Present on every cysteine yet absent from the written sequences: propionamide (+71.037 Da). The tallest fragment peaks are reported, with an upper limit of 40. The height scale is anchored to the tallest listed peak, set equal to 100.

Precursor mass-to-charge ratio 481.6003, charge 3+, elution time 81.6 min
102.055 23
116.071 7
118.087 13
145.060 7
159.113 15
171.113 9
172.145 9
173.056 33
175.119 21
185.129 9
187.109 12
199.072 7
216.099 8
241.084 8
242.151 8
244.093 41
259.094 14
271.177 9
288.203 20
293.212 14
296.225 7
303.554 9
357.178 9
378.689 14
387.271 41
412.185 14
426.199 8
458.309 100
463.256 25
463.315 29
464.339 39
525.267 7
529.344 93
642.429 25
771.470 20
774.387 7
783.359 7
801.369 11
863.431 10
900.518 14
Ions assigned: imm(E) at 102.06; a2 at 145.06; internal SV-CO at 159.11; internal AV at 171.11; b2 at 173.06; y1 at 175.12; internal AL at 185.13; internal SV at 187.11; a3 at 216.10; internal EE-H2O at 241.08; internal GAL at 242.15; b3 at 244.09; internal EE at 259.09; y2-NH3 at 271.18; y2 at 288.20; b4 at 357.18; y3 at 387.27; b5-H2O at 426.20; y4 at 458.31; b6-H2O at 525.27; y5 at 529.34; y6 at 642.43; y7 at 771.47; b8-H2O at 783.36; b8 at 801.37; y8 at 900.52
Proposed peptides:
#1 DGALSVEELAAVLR, probability 99%
Chemical formula: C62H107N17O22 | Calculated monoisotopic mass: 1441.7777 Da | Matched intensity: 74% | Bond coverage: 11 of 13 | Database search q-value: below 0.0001 | Measured neutral mass: 1441.779 Da

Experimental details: The origin of the sample is Bos taurus. Experimental condition: strain: German Holstein; material: kidney cortex and medulla; medium: total mixed ration, 15% crude protein. Cleaved with trypsin. These spectra were measured on Q Exactive HF.